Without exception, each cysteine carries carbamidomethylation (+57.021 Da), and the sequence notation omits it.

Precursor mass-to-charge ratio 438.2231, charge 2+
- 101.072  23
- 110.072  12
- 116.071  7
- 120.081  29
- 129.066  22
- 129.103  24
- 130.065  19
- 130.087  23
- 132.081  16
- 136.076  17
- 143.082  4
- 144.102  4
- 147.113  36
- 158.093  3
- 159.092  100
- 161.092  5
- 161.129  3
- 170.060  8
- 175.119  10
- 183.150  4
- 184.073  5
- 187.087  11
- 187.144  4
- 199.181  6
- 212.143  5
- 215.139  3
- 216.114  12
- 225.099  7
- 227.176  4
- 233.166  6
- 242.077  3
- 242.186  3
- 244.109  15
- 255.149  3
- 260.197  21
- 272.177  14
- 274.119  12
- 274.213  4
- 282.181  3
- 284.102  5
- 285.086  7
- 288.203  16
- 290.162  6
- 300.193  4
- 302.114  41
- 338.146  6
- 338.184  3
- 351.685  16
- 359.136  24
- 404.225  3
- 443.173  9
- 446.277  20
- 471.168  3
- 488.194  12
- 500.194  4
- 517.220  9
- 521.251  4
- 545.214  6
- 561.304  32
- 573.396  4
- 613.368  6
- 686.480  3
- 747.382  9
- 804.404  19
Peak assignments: y1 +K (147.113), y2 +I (260.197), y3 +W (446.277), y4 +D (561.304), y5 +W (747.382), y6 +G (804.404), b2 +AG (129.066), y1-H2O (129.103), y1-NH3 (130.087), y2-H2O (242.186), a2 (101.072), int GWD (359.136), int WDW (488.194), int GWDW (545.214), Imm-W (159.092)
Best match: AGWDWIK, probability 0.99
Elemental formula: C43H58N10O10
Precursor error: -2.4 ppm
Intensity explained: 48%
Bond coverage: 6 of 6
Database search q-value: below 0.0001
Species: Neurospora crassa
Observed mass: 874.432 Da

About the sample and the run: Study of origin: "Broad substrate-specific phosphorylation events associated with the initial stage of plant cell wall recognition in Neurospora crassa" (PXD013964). The sample was taken from Neurospora crassa. Proteins were cut into peptides with trypsin. Spectrometer: Q Exactive.